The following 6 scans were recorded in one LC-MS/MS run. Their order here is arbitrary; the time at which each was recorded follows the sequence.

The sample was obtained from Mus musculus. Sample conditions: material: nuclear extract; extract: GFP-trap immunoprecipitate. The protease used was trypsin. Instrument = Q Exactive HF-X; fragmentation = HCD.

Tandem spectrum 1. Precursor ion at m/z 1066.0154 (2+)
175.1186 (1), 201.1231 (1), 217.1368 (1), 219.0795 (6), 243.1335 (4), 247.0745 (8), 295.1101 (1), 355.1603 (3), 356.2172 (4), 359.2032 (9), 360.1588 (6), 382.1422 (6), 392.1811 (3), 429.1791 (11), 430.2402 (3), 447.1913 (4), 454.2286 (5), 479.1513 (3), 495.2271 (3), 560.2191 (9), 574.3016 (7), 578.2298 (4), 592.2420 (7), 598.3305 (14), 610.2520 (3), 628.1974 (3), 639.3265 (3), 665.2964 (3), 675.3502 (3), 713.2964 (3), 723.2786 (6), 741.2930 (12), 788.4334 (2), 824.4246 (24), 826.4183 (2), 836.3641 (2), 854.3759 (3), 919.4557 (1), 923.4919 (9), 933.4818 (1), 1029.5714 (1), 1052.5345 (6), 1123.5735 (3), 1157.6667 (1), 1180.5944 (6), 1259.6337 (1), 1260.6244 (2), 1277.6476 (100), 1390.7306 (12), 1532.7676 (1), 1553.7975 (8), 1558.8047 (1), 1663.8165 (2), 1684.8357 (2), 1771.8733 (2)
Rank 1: DMISMYLPGAEVPEPAAPSR
Confidence in the match: almost certain
Assigned peaks: 175.12: y1, 201.12: int. IS, 219.08: a2, 247.07: b2, 295.11: int. MY, 355.16: int. PGAE, 359.20: y3, 360.16: b3, 382.14: int. SMY, 429.18: b4-H2O, 430.24: y4, 447.19: b4, 454.23: int. PGAEV, 495.23: int. ISMY, 560.22: b5-H2O, 578.23: b5, 598.33: y6, 639.33: y13++, 713.30: a6, 723.28: b6-H2O, 741.29: b6, 824.42: y8, 836.36: b7-H2O, 854.38: b7, 923.49: y9, 1052.53: y10, 1123.57: y11, 1180.59: y12, 1259.63: y13-H2O, 1260.62: y13-NH3, 1277.65: y13, 1390.73: y14, 1553.80: y15, 1684.84: y16, 1771.87: y17
Eluted at 89.5 min

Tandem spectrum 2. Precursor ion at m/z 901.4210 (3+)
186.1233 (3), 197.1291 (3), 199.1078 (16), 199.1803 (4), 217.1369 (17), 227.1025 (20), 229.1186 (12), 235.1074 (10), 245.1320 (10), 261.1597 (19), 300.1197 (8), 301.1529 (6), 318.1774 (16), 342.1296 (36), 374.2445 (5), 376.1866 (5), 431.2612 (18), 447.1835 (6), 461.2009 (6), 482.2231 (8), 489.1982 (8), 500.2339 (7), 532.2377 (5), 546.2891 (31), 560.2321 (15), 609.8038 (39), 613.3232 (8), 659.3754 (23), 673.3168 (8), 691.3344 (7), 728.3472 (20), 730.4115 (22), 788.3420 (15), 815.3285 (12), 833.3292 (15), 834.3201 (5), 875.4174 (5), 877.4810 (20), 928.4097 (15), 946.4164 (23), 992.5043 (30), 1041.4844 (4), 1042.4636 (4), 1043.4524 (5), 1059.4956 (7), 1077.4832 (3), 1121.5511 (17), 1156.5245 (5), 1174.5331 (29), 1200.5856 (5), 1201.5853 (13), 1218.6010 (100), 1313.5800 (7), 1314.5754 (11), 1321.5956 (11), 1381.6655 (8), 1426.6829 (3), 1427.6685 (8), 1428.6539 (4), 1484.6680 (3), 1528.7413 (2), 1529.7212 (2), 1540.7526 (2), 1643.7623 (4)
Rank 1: LMSDPDSSIIDFYPEDFAIDLNGK
Confidence in the match: almost certain
Assigned peaks: 186.12: y2-H2O, 199.11: int. PE-CO, 217.14: a2, 227.10: int. PE, 229.12: int. ID, 245.13: b2, 300.12: int. SDP, 301.15: y3-NH3, 318.18: y3, 342.13: int. PED, 376.19: int. IDF, 431.26: y4, 489.20: int. PEDF, 500.23: int. PDSSI, 546.29: y5, 560.23: int. PEDFA, 609.80: y11++, 613.32: int. PDSSII, 659.38: y6, 673.32: int. PEDFAI, 691.33: y12++, 730.41: y7, 815.33: b8-H2O, 833.33: b8, 877.48: y8, 928.41: b9-H2O, 946.42: b9, 992.50: y9, 1041.48: b10-H2O, 1059.50: b10, 1121.55: y10, 1156.52: b11-H2O, 1174.53: b11, 1200.59: y11-H2O, 1201.59: y11-NH3, 1218.60: y11, 1321.60: b12, 1381.67: y12, 1484.67: b13, 1528.74: y13, 1643.76: y14
Eluted at 105.1 min

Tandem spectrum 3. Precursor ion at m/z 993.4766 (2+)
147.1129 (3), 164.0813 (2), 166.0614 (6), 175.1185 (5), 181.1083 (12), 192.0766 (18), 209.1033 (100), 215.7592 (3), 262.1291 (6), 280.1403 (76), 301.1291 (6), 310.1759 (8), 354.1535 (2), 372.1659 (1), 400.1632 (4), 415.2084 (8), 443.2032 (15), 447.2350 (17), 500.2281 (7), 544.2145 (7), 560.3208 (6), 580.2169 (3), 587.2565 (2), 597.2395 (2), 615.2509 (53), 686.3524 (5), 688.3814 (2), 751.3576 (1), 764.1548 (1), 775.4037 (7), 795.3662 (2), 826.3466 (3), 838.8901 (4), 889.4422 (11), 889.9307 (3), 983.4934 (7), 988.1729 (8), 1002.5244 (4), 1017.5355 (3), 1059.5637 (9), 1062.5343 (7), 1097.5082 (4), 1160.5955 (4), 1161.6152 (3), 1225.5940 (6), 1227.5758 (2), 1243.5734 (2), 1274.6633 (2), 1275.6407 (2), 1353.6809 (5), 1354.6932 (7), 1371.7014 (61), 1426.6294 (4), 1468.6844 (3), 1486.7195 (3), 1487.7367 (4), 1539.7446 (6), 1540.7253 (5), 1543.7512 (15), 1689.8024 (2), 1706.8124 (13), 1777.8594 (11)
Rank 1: AHAYGDPNTGLNSQLHYK
Confidence in the match: almost certain
Assigned peaks: 147.11: y1, 181.11: a2, 209.10: b2, 262.13: b3-H2O, 280.14: b3, 301.13: int. HY, 310.18: y2, 372.17: int. HAY, 415.21: a4, 443.20: b4, 447.24: y3, 500.23: b5, 560.32: y4, 587.26: a6, 597.24: b6-H2O, 615.25: b6, 686.35: y12++, 688.38: y5, 775.40: y6, 826.35: b8, 838.89: b16++, 889.44: y7, 1002.52: y8, 1059.56: y9, 1097.51: b11, 1160.60: y10, 1274.66: y11, 1353.68: y12-H2O, 1354.69: y12-NH3, 1371.70: y12, 1426.63: b14, 1486.72: y13, 1539.74: b15, 1543.75: y14, 1689.80: y15-NH3, 1706.81: y15, 1777.86: y16
Eluted at 34.6 min

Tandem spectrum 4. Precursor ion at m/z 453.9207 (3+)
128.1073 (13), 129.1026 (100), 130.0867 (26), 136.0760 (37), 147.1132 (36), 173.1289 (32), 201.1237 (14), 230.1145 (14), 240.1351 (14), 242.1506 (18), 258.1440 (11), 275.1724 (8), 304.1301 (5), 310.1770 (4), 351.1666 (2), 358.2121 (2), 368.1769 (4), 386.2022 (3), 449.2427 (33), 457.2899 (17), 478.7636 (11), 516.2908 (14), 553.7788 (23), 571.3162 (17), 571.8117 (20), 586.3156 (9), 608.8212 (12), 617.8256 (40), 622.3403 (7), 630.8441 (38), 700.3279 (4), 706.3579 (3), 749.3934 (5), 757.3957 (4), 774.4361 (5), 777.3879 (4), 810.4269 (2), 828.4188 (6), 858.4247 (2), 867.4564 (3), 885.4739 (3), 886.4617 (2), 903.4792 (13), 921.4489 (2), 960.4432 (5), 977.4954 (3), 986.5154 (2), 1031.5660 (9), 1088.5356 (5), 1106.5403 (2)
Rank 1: VTQKEELEKQK
Confidence in the match: almost certain
Assigned peaks: 129.10: y1-H2O, 130.09: y1-NH3, 147.11: y1, 173.13: a2, 201.12: b2, 230.11: int. TQ, 258.14: y2-NH3, 275.17: y2, 386.20: int. QKE, 516.29: y8++, 571.32: y9-H2O++, 571.81: y9-NH3++, 586.32: b5, 630.84: y10++, 774.44: y6, 885.47: y7-H2O, 903.48: y7, 1031.57: y8
Eluted at 16.9 min

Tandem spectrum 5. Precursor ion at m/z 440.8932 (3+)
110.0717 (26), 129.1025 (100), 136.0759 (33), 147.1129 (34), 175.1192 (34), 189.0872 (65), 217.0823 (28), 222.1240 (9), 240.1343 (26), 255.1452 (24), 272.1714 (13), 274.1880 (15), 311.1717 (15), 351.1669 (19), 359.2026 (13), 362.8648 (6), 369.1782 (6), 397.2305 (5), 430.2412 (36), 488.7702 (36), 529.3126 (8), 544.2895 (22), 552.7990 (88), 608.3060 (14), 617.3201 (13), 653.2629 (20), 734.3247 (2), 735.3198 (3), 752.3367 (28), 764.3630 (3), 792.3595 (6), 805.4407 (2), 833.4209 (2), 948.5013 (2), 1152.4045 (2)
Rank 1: SEQYRQVASPR
Confidence in the match: almost certain
Assigned peaks: 136.08: Y immonium, 175.12: y1, 189.09: a2, 217.08: b2, 255.15: y2-NH3, 272.17: y2, 359.20: y3, 430.24: y4, 488.77: y8++, 529.31: y5, 544.29: y9-NH3++, 552.80: y9++, 617.32: y10++, 792.36: b6
Eluted at 22.9 min

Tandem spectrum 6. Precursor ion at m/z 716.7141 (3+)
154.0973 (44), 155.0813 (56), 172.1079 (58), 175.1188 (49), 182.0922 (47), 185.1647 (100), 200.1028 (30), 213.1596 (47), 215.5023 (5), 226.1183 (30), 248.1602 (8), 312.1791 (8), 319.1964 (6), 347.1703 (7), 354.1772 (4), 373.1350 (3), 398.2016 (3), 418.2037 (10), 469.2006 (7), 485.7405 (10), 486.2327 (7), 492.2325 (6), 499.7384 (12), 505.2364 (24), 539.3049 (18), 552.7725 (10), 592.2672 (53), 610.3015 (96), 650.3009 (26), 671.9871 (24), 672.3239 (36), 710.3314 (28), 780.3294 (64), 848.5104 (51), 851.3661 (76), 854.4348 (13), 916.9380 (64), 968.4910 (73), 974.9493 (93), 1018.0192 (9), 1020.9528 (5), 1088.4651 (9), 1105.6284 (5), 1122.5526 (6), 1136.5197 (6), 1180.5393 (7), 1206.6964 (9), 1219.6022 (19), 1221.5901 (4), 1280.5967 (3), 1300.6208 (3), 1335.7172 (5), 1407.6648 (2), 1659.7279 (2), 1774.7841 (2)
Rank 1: LVLDENEETKEPLVQVHR
Confidence in the match: almost certain
Assigned peaks: 175.12: y1, 185.16: a2, 213.16: b2, 312.18: y2, 373.14: int. ENE, 539.30: y4, 848.51: y7, 854.43: y14++, 968.49: y16++, 1018.02: y17++, 1206.70: y10, 1300.62: b11
Eluted at 46.4 min